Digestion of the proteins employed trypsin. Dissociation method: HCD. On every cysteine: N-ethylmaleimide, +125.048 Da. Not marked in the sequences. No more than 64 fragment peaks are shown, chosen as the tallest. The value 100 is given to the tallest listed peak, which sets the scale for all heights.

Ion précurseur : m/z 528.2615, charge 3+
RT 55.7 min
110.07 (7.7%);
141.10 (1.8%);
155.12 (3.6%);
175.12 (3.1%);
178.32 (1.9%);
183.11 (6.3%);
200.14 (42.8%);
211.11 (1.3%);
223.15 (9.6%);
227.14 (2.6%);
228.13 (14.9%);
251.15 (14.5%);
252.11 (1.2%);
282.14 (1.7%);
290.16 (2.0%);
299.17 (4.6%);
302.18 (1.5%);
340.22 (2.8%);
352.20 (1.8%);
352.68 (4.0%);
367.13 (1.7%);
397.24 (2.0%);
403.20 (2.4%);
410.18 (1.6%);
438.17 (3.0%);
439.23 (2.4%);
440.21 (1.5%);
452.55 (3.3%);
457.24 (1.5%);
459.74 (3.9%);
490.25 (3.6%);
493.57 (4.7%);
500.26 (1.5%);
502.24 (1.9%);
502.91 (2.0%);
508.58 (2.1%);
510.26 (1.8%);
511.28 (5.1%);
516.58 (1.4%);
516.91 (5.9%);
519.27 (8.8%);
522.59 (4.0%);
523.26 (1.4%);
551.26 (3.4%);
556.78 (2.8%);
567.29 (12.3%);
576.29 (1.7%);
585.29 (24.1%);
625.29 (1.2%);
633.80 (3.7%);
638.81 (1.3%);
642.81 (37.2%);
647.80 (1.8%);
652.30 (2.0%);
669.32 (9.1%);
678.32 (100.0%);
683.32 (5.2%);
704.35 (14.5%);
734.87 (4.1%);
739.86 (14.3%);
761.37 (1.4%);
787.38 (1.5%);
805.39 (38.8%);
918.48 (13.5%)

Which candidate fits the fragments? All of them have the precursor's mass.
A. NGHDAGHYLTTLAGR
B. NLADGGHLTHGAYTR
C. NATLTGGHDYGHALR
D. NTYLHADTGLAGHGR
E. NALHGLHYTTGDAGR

B, which is NLADGGHLTHGAYTR.

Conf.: 99%
Interpreted peaks: Imm-H 110.07; y1 175.12; a2 200.14; b2-NH3 211.11; int HL-CO 223.15; b2 228.13; int HL 251.15; int GGH 252.11; b3-NH3 282.14; b3 299.17; int HLT 352.20; y6^2+ 352.68; int DGGH 367.13; y7^2+ 403.20; y3 439.23; b9^2+ 440.21; y13^3+ 452.55; y8^2+ 459.74; y14^3+ 490.25; y4 510.26; y9-H2O^2+ 519.27; parent-NH3^3+ 522.59; y10^2+ 556.78; y5 567.29; y11-H2O^2+ 576.29; y11^2+ 585.29; y12-H2O^2+ 633.80; y12^2+ 642.81; y13-H2O^2+ 669.32; y13^2+ 678.32; y6 704.35; y14^2+ 734.87; y7-H2O 787.38; y7 805.39; y8 918.48